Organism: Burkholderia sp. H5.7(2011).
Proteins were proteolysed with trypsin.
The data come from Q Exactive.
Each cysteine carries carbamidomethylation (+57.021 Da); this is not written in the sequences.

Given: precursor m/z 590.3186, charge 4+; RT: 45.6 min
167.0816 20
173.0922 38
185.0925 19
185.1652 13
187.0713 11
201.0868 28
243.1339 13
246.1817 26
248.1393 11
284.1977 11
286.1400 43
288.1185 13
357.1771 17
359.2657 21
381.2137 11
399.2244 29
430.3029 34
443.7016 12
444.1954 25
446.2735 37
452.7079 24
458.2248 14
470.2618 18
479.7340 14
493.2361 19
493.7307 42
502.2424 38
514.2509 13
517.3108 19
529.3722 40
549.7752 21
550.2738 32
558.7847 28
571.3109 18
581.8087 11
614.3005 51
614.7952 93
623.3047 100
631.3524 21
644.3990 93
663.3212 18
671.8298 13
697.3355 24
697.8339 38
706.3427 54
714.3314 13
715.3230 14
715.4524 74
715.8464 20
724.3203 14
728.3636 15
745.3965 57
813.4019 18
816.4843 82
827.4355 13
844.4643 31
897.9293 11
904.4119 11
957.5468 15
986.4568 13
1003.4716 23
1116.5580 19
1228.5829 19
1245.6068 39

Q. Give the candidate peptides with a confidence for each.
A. QFGDRHYVLEPSLTADVALVK
Estimated confidence: 0.99

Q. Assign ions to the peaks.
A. int(PS-H2O) = 167.0816; int(TA) = 173.0922; int(PS) = 185.0925; int(AD) = 187.0713; int(LE) = 243.1339; y2 = 246.1817; a2 = 248.1393; int(VAL) = 284.1977; int(ADV) = 286.1400; int(TAD) = 288.1185; y3 = 359.2657; int(PSLT) = 399.2244; y4 = 430.3029; b7-H2O(2+) = 443.7016; b7-NH3(2+) = 444.1954; b7(2+) = 452.7079; int(PSLTA) = 470.2618; b8-H2O(2+) = 493.2361; b8-NH3(2+) = 493.7307; b8(2+) = 502.2424; y5 = 529.3722; b9-H2O(2+) = 549.7752; b9-NH3(2+) = 550.2738; b9(2+) = 558.7847; b10-H2O(2+) = 614.3005; b10-NH3(2+) = 614.7952; b10(2+) = 623.3047; y6 = 644.3990; b11-NH3(2+) = 663.3212; b11(2+) = 671.8298; b12-H2O(2+) = 706.3427; b6-NH3 = 724.3203; b14-H2O(2+) = 813.4019; y8 = 816.4843; b7 = 904.4119; b8-NH3 = 986.4568; b8 = 1003.4716; b9 = 1116.5580; b10-NH3 = 1228.5829; b10 = 1245.6068
Likely co-fragmented peptide: AEVGEIDVLVNNAGITR, 3+, precursor 590.65. Ions: b2 = 201.0868; b4 = 357.1771; y4 = 446.2735; y5 = 517.3108; y6 = 631.3524; b7 = 714.3314; y7 = 745.3965; y8 = 844.4643; y9 = 957.5468